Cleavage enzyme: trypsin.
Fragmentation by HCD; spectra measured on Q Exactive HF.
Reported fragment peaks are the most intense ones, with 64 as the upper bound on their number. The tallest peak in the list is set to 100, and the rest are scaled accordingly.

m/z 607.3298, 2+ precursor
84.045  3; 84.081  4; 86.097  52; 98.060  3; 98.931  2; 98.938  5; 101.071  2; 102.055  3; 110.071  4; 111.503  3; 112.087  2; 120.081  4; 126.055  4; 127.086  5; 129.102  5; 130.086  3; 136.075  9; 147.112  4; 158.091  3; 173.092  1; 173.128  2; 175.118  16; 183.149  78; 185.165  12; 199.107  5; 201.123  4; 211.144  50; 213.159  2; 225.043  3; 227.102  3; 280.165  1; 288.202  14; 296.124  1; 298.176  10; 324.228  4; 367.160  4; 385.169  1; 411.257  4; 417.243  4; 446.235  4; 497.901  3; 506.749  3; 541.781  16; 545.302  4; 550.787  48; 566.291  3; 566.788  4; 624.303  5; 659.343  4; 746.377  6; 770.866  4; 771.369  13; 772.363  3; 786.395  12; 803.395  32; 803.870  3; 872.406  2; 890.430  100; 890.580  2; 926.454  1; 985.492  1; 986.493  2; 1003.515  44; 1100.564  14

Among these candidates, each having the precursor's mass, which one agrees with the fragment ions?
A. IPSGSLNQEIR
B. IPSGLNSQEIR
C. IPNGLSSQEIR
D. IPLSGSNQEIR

Which one? D, IPLSGSNQEIR. Matched b and y ions stand at 11 for A, 11 for B, 9 for C and 15 for D.

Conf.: firm, 99%
Peak annotations: 84.045: immonium E-H2O | 86.097: immonium L/I | 101.071: immonium Q | 102.055: immonium E | 112.087: immonium R-NH3 | 158.091: y1-NH3 | 173.128: int LS-CO | 175.118: y1 | 183.149: a2 | 201.123: int LS | 211.144: b2 | 280.165: int PLS-H2O | 288.202: y2 | 298.176: int PLS | 324.228: b3 | 411.257: b4 | 417.243: y3 | 541.781: y10-H2O^2 | 545.302: y4 | 550.787: y10^2 | 659.343: y5 | 746.377: y6 | 803.395: y7 | 890.430: y8 | 926.454: b9 | 986.493: y9-NH3 | 1003.515: y9 | 1100.564: y10